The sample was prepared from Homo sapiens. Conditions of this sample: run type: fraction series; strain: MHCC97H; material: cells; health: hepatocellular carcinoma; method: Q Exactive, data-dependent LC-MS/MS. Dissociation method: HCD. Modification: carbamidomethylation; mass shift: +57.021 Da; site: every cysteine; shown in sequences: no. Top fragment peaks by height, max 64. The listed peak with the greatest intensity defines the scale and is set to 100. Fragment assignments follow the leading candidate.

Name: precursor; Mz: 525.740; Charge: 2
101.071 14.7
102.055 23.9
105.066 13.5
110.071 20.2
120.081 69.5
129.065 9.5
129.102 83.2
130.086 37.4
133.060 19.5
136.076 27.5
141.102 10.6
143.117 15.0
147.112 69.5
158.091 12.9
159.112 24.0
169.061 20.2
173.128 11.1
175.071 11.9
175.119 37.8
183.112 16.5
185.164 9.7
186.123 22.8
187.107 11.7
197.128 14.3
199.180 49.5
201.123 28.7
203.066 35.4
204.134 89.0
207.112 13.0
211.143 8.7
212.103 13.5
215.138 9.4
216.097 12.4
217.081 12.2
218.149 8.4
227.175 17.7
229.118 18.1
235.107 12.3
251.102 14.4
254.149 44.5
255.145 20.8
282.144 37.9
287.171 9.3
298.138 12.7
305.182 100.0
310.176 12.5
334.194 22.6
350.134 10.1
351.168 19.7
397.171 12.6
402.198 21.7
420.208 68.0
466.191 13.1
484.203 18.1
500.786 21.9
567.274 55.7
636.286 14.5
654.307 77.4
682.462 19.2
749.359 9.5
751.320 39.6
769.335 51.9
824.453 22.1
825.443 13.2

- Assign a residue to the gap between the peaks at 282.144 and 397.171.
  A gap of 115.027 fits aspartate (D), residue mass 115.027.

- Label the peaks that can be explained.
  147.112,y1
204.134,y2
305.182,y3
420.208,y4
567.274,y5
654.307,y6
769.335,y7
169.061,b2
282.144,b3
397.171,b4
484.203,b5
129.102,y1-H2O
130.086,y1-NH3
186.123,y2-H2O
187.107,y2-NH3
287.171,y3-H2O
402.198,y4-H2O
751.320,y7-H2O
466.191,b5-H2O
254.149,a3
175.071,int DS-CO
201.123,int LD-CO
203.066,int DS
207.112,int SF-CO
217.081,int DT
229.118,int LD
235.107,int SF
350.134,int DSF
101.071,Imm-Q
120.081,Imm-F

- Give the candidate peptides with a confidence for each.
  #1 [-17.0265]-QGLDSFDTGK | confident

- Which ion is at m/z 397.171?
  m/z 397.171 is assigned as b4, that is, the first 4 residues (QGLD), charge 1+.

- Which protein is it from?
  Elongin-A (ELOA, Q14241), residues 343 to 352.

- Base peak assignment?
  The annotation at m/z 305.182 is y3, which stands for the last 3 residues (TGK), charge 1+.